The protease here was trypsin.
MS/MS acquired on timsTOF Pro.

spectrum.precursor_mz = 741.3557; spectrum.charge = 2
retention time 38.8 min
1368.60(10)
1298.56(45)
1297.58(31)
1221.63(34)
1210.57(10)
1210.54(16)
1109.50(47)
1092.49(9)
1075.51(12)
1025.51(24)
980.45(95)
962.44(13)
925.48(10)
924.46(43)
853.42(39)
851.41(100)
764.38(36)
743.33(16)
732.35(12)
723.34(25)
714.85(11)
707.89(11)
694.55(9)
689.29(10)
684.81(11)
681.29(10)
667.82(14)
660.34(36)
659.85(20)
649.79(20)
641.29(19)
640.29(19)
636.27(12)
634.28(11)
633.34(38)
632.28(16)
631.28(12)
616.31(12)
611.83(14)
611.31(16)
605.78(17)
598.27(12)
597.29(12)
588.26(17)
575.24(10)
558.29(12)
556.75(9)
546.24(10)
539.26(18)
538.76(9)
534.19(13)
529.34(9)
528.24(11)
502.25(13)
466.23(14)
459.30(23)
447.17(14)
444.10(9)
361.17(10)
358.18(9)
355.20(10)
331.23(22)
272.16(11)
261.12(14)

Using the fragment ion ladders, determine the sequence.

From precursor m/z 741.3557 and charge 2+, the neutral mass comes to 1480.697 Da.

Reading from the C-terminal end, the y series starts at water plus a proton (19.018):
y? 331.23: +312.21 = maybe R + R
y? 459.30: +128.07 = Q
y? 633.34: +174.04 = C(+71.04)
y? 764.38: +131.04 = M
y? 851.41: +87.03 = S
y? 980.45: +129.04 = E
y? 1109.50: +129.05 = E
y? 1210.54: +101.04 = T
y? 1297.58: +87.04 = S
y? 1368.60: +71.02 = A
Spacing between the final y ion and MH+: 113.10 = L/I

The b ladder begins at 1.007 (a proton) and is read from the N-terminus:
b? 272.16: +271.15 = a gap, left open
b? 502.25: +230.09 = a gap (could be E + T, or M + V, in either order)

Putting the steps together: LASTEESMC[Propionamide]Q{312.21}. This is not a full sequence. Read L as L or I.

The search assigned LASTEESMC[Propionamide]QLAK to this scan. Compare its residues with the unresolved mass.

- LAK: calculated 312.216, observed 312.21
The whole peptide comes to 1480.690 Da, against 1480.697 measured.

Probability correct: 99%
Explained peaks: 272.16 -> b3, 331.23 -> y3, 355.20 -> b4-H2O, 447.17 -> internal STEE, 459.30 -> y4, 502.25 -> b5, 546.24 -> y9-H2O 2+, 605.78 -> y10 2+, 616.31 -> y5-NH3, 633.34 -> y5, 640.29 -> y11-H2O 2+, 684.81 -> y12 2+, 732.35 -> p-H2O 2+, 764.38 -> y6, 851.41 -> y7, 962.44 -> y8-H2O, 980.45 -> y8, 1092.49 -> y9-NH3, 1109.50 -> y9, 1210.54 -> y10, 1297.58 -> y11, 1368.60 -> y12